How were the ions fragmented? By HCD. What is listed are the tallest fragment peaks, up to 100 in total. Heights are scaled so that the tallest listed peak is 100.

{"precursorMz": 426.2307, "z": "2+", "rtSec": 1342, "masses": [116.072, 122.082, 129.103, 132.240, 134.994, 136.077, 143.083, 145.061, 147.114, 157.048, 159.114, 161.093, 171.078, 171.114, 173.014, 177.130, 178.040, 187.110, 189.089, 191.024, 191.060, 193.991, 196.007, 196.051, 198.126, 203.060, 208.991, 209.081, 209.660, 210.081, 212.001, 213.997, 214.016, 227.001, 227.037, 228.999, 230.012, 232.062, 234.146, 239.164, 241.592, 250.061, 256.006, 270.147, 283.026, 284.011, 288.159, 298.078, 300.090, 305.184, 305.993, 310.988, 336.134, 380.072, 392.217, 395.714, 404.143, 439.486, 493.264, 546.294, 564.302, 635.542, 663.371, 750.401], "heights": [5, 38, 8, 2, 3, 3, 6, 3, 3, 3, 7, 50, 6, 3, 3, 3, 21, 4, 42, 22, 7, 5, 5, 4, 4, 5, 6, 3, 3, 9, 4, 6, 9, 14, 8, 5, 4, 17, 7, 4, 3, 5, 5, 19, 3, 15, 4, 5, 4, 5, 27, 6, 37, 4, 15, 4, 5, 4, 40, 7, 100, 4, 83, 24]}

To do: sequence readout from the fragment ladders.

Precursor (2+) at m/z 426.2307: neutral mass 850.447 Da.

y series, C-terminal end first, starting from the mass of water plus a proton (19.018):
y1 147.114: +128.096 = K
y2 234.146: +87.032 = S
y3 305.184: +71.038 = A
y4 392.217: +87.033 = S
y5 493.264: +101.047 = T
y6 564.302: +71.038 = A
y7 663.371: +99.069 = V
y8 750.401: +87.030 = S
Going from the last y ion to the whole peptide (MH+): 101.05 = T

Reading from the N-terminal end, the b series starts at a proton (1.007):
b2 189.089: +188.082 = a gap that fits G + M, or S + T (order open)
b3 288.159: +99.070 = V

The matched sequence, TSVATSASK, has a theoretical mass of 850.440 Da.

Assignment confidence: 0.99
What each peak is: 147.114 y1 +K, 234.146 y2 +S, 305.184 y3 +A, 392.217 y4 +S, 493.264 y5 +T, 564.302 y6 +A, 663.371 y7 +V, 750.401 y8 +S, 189.089 b2 +TS, 288.159 b3 +V, 129.103 y1-H2O, 546.294 y6-H2O, 171.078 b2-H2O, 270.147 b3-H2O, 161.093 a2, 159.114 internal SV-CO, 171.114 internal VA, 187.110 internal SV